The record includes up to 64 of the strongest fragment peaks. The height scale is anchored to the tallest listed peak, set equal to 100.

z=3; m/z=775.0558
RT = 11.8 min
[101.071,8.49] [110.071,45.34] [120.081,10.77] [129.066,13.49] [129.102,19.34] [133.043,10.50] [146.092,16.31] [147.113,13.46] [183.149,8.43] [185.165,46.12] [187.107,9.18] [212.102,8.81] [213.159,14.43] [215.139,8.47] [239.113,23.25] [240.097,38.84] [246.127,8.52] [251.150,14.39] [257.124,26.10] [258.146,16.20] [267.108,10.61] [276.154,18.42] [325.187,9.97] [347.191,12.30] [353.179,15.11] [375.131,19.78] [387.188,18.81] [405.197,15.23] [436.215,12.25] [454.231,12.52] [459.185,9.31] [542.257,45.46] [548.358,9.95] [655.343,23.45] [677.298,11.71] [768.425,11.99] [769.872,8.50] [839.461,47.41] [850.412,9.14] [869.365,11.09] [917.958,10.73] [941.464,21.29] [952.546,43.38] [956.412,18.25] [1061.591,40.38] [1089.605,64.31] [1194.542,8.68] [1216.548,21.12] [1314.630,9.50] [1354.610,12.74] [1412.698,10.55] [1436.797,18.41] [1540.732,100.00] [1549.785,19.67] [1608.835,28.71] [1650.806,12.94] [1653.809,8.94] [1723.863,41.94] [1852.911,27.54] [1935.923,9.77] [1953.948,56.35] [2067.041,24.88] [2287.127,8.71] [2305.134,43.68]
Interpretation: QQLTEDGDSFLHLAIIHEEK
P(correct): 99%
Modified residues: none
Formula: C102H159N27O35
Calculated mass: 2322.1492 Da
Cleavages seen: 15 of 19
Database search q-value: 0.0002
Fragment annotation: y9 = 1089.61, y17 = 1953.95, y7 = 839.46, y4 = 542.26, imm. H = 110.07, y8 = 952.55, y15 = 1723.86, b2-NH3 = 240.10, y14 = 1608.84, y16 = 1852.91, b2 = 257.12, y18 = 2067.04, y5 = 655.34, b2-H2O = 239.11, b11-H2O = 1216.55, y1-H2O = 129.10, y3-H2O = 387.19, y2 = 276.15, y12 = 1436.80, y2-H2O = 258.15, y3 = 405.20, b3-NH3 = 353.18, internal LH = 251.15, y1 = 147.11, b15-H2O = 1650.81, b4-NH3 = 454.23, y6 = 768.43, b8-H2O = 869.37, imm. F = 120.08, y16-H2O++ = 917.96, internal HE = 267.11, a1 = 101.07, internal LT = 215.14

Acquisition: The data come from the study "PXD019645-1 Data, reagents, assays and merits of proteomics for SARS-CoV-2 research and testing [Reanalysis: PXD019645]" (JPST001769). Protein digestion was performed with trypsin. Measurements were performed with Orbitrap Fusion Lumos as the instrument.